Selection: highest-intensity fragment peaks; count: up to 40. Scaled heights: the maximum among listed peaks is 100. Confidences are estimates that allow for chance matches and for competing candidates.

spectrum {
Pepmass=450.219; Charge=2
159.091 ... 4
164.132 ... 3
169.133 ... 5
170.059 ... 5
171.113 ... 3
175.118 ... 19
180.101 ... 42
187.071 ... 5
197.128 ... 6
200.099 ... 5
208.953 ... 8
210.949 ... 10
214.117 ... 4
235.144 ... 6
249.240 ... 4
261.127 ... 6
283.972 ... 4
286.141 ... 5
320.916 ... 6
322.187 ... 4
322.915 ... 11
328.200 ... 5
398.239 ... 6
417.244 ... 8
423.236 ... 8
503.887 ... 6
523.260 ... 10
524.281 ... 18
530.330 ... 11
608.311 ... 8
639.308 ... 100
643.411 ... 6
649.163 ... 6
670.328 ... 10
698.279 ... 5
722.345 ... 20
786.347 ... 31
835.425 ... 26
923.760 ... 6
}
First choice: LM[+15.9949]DTTFR (confidence 99%)
Theoretical neutral mass: 898.4219 Da
Explained intensity: 47%
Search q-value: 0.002
Source protein: Pyruvate carboxylase, mitochondrial (PC, P11498)
Residues: 565-571
Measured neutral mass: 898.423 Da
Order taken from the database: none
Fragment assignments:
- y1, 175.118
- y2, 322.187
- y3, 423.236
- y4, 524.281
- y5, 639.308
- y6, 786.347
- b2, 261.127
- y6-CH4SO, 722.345
- b2-CH4SO, 197.128

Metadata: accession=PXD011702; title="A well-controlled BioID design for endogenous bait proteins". The sample comes from Homo sapiens. The sample: strain: HCT116; material: cells; treatment: doxorubicin and biotin; dose: doxorubicin 1 µM; biotin 50 µM; time: 24 h; medium: McCoy's 5A with dialyzed FBS; extract: streptavidin enrichment of biotinylated proteins. Protein digestion was performed with trypsin. Acquisition instrument: Q Exactive. Peaks come from MaxQuant's processed lists, in which most multiply charged fragments are given as 1+.